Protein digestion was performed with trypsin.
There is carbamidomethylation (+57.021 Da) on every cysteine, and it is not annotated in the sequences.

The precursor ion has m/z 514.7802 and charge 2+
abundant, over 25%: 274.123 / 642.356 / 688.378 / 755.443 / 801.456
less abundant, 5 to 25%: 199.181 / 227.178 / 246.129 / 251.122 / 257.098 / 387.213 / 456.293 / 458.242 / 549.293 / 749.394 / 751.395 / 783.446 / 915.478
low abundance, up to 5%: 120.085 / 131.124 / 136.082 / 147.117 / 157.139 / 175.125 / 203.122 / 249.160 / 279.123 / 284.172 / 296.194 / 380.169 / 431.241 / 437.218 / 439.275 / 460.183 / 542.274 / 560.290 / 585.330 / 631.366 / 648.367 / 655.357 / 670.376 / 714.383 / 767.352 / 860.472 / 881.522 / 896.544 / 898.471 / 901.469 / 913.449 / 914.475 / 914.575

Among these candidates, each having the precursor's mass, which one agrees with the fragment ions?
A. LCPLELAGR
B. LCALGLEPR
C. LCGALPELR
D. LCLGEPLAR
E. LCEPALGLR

D fits best. Counting the matched b and y ions gives 4 for A, 4 for B, 4 for C, 8 for D and 4 for E.

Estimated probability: 0.99
Fragment assignments: 246.13 (a2) | 274.12 (b2) | 284.17 (y5-H2O²⁺) | 387.21 (b3) | 439.28 (y4-NH3) | 456.29 (y4) | 458.24 (y8²⁺) | 585.33 (y5) | 642.36 (y6) | 755.44 (y7) | 915.48 (y8)